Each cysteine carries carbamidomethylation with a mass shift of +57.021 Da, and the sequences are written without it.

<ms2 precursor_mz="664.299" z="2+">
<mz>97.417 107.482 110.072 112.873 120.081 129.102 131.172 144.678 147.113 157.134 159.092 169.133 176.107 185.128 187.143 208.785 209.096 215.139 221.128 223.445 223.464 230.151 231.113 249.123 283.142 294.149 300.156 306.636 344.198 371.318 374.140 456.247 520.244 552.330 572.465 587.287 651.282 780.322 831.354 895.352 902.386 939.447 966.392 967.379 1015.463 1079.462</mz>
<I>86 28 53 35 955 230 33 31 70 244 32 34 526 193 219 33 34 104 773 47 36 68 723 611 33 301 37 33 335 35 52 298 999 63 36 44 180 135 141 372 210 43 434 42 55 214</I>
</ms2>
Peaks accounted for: [(120.081, "imm. F"), (129.102, "y1-H2O"), (147.113, "y1"), (157.134, "int(LA-CO)"), (185.128, "int(LA)"), (187.143, "int(TL-CO)"), (215.139, "int(TL)"), (221.128, "a2"), (230.151, "y2-CH4SO"), (231.113, "b2-H2O"), (249.123, "b2"), (294.149, "y2"), (300.156, "int(LAD)"), (344.198, "b3-H2O"), (374.140, "int(PEM[+15.9949])"), (456.247, "y4-CH4SO"), (520.244, "y4"), (587.287, "y5-CH4SO"), (651.282, "y5"), (780.322, "y6"), (831.354, "y7-CH4SO"), (895.352, "y7"), (902.386, "y8-CH4SO"), (966.392, "y8"), (1079.462, "y9")]
Candidates, best first:
- FTLADEMPEM[+15.9949]K (99%)
Modifications: oxidation on M10
Formula: C57H90N12O20S2
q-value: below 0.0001
Protein: Putative glyoxalase/bleomycin resistance protein/dioxygenase (NVIE_025150, A0A060HJQ9)
Observed mass: 1326.583 Da
Residues whose order the peaks leave open: F1-T2, P8-E9

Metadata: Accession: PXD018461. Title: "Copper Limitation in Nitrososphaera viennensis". Organism of origin: Nitrososphaera viennensis EN76. Sample conditions: strain: EN76; material: cells; treatment: copper limitation (TETA chelator); time: 13 days; extract: TRIzol protein extract. Enzymatic digestion was performed using trypsin. The mass spectrometer was Q Exactive Plus. These are deconvoluted peaks, so an ion of higher charge, the precursor included, can appear at its 1+ m/z.